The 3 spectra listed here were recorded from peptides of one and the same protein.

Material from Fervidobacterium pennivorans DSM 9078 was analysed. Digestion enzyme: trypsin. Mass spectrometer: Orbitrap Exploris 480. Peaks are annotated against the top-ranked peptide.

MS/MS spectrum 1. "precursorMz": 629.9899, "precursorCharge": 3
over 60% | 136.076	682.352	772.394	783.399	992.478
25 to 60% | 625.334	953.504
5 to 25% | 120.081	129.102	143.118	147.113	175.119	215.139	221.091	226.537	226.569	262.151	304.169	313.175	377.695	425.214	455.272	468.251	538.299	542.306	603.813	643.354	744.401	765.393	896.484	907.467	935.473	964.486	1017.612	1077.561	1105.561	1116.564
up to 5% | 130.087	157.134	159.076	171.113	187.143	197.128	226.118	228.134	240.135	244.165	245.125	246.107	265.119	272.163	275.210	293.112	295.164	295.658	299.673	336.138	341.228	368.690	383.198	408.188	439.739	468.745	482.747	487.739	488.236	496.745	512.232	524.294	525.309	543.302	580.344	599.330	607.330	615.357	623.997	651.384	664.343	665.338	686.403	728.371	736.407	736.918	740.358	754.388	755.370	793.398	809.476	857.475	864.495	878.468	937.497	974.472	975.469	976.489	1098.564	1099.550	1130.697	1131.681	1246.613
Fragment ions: 175.119 [y1], 262.151 [y2], 425.214 [y3], 538.299 [y4], 625.334 [y5], 682.352 [y6], 783.399 [y7], 896.484 [y8], 953.504 [y9], 1116.564 [y10], 341.228 [b3], 455.272 [b4], 542.306 [b5], 643.354 [b6], 772.394 [b7], 992.478 [b9], 496.745 [b9²⁺], 1105.561 [b10], 603.813 [b11²⁺], 245.125 [y2-NH3], 408.188 [y3-NH3], 304.169 [y5-H2O²⁺], 664.343 [y6-H2O], 765.393 [y7-H2O], 383.198 [y7-H2O²⁺], 878.468 [y8-H2O], 439.739 [y8-H2O²⁺], 468.251 [y9-H2O²⁺], 468.745 [y9-NH3²⁺], 1098.564 [y10-H2O], 1099.550 [y10-NH3], 524.294 [b5-H2O], 754.388 [b7-H2O], 755.370 [b7-NH3], 377.695 [b7-H2O²⁺], 974.472 [b9-H2O], 487.739 [b9-H2O²⁺], 488.236 [b9-NH3²⁺], 1246.613 [b12-NH3], 615.357 [a6], 744.401 [a7], 964.486 [a9], 143.118 [internal GL-CO], 159.076 [internal TG], 171.113 [internal GL], 187.143 [internal LT-CO], 197.128 [internal LT-H2O], 215.139 [internal LT], 221.091 [internal YG], 246.107 [internal TGS], 265.119 [internal EY-CO], 272.163 [internal GLT], 293.112 [internal EY], 136.076 [Y immonium], 975.469 [b9-H2O iso1]
Plausible peptides:
1. RIANSTEYGLTGSLYSR - near certain, 99%

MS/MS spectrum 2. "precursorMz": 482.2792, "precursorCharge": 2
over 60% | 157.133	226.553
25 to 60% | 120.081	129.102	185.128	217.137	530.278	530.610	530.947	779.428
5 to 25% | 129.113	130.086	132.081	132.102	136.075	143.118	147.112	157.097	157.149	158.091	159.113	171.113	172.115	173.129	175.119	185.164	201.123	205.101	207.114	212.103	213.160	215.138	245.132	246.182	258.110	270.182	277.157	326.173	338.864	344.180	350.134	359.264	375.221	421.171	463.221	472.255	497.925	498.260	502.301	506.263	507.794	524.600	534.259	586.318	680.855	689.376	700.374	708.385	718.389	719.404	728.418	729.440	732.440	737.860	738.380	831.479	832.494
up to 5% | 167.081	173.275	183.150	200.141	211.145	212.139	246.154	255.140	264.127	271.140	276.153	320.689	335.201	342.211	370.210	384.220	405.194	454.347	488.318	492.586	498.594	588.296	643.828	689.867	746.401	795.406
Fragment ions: 147.112 [y1], 246.182 [y2], 359.264 [y3], 708.385 [y6], 779.428 [y7], 185.128 [b2], 129.102 [y1-H2O], 130.086 [y1-NH3], 157.133 [a2], 258.110 [internal AGE], 350.134 [internal GEY], 421.171 [internal AGEY], 463.221 [internal GEYL], 136.075 [Y immonium]
Plausible peptides:
1. ALAGEYLVK - near certain, 98%

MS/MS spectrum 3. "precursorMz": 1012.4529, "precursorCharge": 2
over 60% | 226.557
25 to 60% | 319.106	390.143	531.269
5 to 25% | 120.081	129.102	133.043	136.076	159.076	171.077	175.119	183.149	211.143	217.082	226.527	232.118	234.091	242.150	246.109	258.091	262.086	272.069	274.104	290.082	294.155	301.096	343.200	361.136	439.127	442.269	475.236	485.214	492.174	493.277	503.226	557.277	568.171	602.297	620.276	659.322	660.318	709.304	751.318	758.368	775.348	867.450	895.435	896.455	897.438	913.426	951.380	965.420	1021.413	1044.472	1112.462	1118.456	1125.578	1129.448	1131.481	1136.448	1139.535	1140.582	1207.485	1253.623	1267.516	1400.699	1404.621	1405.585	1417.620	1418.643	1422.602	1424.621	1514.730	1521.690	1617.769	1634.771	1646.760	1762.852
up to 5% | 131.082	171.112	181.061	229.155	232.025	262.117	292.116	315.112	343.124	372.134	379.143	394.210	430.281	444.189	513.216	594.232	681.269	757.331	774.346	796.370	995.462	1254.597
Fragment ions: 292.116 [y3], 379.143 [y4], 1129.448 [y11], 1422.602 [y14], 1521.690 [y15], 1634.771 [y16], 1762.852 [y18], 262.086 [b2], 319.106 [b3], 390.143 [b4], 503.226 [b5], 602.297 [b6], 659.322 [b7], 895.435 [b9], 1253.623 [b13], 1400.699 [b14], 1514.730 [b15], 217.082 [y2-H2O], 274.104 [y3-H2O], 361.136 [y4-H2O], 492.174 [y5-H2O], 1404.621 [y14-H2O], 1405.585 [y14-NH3], 301.096 [b3-H2O], 372.134 [b4-H2O], 485.214 [b5-H2O], 133.043 [a1], 234.091 [a2], 475.236 [a5], 867.450 [a9], 242.150 [internal GAL], 246.109 [internal SGT], 262.117 [internal FGG], 294.155 [internal GVH], 343.200 [internal TGAL], 120.081 [F immonium]
Plausible peptides:
1. C(cam)TGALVGVHPFGGFNMSGTD - near certain, 99%

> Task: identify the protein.
L-glutamate gamma-semialdehyde dehydrogenase (Ferpe_1995, H9UEV0).

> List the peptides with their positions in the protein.
ALAGEYLVK (247-255), RIANSTEYGLTGSLYSR (444-460), CTGALVGVHPFGGFNMSGTD (483-502).

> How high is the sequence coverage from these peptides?
The covered part amounts to 46 of 524 residues (9%).